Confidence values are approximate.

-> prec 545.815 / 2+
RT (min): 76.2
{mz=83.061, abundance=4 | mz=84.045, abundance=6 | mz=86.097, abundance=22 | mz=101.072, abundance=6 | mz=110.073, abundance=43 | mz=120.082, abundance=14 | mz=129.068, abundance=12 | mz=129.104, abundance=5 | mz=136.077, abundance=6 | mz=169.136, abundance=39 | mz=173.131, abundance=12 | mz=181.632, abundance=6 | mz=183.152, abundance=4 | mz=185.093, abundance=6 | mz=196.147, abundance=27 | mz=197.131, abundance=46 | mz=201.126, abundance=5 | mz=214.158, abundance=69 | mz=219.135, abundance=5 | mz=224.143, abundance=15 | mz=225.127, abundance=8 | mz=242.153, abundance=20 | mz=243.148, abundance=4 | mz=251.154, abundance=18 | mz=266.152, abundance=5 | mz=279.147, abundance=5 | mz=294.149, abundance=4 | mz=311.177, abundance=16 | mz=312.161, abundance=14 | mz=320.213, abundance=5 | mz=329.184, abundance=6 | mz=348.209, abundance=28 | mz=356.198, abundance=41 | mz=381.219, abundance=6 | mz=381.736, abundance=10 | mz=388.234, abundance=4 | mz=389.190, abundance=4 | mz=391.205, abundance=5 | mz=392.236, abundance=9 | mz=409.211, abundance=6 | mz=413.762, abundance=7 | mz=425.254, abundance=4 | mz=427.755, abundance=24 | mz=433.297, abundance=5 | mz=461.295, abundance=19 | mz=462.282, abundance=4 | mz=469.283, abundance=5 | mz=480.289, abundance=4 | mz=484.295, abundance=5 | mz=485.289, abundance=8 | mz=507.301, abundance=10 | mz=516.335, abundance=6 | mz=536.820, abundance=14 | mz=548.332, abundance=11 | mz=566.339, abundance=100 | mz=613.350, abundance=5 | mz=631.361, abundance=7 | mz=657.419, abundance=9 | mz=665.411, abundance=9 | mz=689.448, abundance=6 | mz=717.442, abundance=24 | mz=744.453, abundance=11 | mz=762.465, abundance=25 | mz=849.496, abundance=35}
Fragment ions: 84.045: Imm-Q-NH3; 86.097: Imm-L/I; 101.072: a1; 110.073: Imm-H; 169.136: internal-PV-CO; 185.093: internal-SP; 197.131: internal-PV; 201.126: y2-H2O; 214.158: a2; 219.135: y2; 224.143: b2-H2O; 225.127: b2-NH3; 242.153: b2; 251.154: internal-IH; 311.177: b3-H2O; 312.161: b3-NH3; 329.184: b3; 348.209: internal-PIH; 356.198: y3; 381.219: internal-SPVP; 381.736: y7^2; 409.211: b4-NH3; 425.254: y8^2; 427.755: b8-H2O^2; 461.295: internal-PIHL; 469.283: y4; 484.295: b9-H2O^2; 507.301: b5-H2O; 536.820: precursor-H2O^2; 548.332: y5-H2O; 566.339: y5; 657.419: internal-PVPIHL; 665.411: y6; 717.442: b7-H2O; 744.453: y7-H2O; 762.465: y7; 849.496: y8
Candidate: QISPVPIHLS [firm, 99%]
PTMs: none | Elemental formula: C50H83N13O14 | Backbone bonds with an ion: 7 of 9 | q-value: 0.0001 | Neutral mass: 1089.615 Da | Order not fixed by the main ion series: Q1-I2, L9-S10

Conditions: Sample from Arabidopsis thaliana. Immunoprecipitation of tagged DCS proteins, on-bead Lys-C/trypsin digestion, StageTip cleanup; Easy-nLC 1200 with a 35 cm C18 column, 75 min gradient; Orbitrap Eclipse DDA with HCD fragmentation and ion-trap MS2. Recorded for this sample: genotype: DCS1 overexpression (YFP tag); treatment: immunoprecipitation bait DCS1 (YFP tag). Digested with trypsin. Fragmentation method: HCD.